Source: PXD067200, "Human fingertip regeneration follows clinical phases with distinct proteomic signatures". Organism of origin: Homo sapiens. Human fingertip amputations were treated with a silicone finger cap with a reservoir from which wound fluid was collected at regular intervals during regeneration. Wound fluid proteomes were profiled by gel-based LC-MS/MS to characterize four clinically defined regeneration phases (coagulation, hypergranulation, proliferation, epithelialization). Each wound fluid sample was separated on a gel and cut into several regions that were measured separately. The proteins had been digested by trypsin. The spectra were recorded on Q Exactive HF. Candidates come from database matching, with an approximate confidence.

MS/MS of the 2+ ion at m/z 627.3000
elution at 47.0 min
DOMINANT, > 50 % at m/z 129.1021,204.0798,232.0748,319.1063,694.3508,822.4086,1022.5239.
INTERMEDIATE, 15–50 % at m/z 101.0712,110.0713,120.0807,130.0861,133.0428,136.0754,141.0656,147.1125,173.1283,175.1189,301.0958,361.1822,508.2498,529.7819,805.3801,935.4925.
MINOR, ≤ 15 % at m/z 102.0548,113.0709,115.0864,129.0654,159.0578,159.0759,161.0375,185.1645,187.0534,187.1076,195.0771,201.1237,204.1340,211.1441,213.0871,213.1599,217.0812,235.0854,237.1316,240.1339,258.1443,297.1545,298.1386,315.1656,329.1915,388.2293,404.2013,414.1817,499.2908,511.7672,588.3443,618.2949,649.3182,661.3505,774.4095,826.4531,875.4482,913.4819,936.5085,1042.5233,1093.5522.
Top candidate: C(cam)ASLQK(cm)FGER 35%; else C(cam)ASIQK(cm)FGER 35%
The I/L forms fit the peaks equally well.
Measured neutral mass: 1252.585 Da
Interpreted peaks (first sequence):
| m/z | ion |
|---|---|
| 204.0798 | a2 |
| 1022.5239 | y8 |
| 694.3508 | y5 |
| 822.4086 | y6 |
| 319.1063 | b3 |
| 232.0748 | b2 |
| 508.2498 | y4 |
| 120.0807 | imm F |
| 133.0428 | a1 |
| 175.1189 | y1 |
| 301.0958 | b3-H2O |
| 361.1822 | y3 |
| 935.4925 | y7 |
| 141.0656 | internal AS-H2O |
| 101.0712 | imm Q |
| 173.1283 | internal SL-CO |
| 805.3801 | y6-NH3 |
| 618.2949 | precursor-H2O++ |
| 102.0548 | imm E |
| 414.1817 | b4-H2O |
| 201.1237 | internal SL |
| 511.7672 | y8++ |
| 159.0759 | internal AS |
| 315.1656 | internal QK(cm) |
| 1093.5522 | y9 |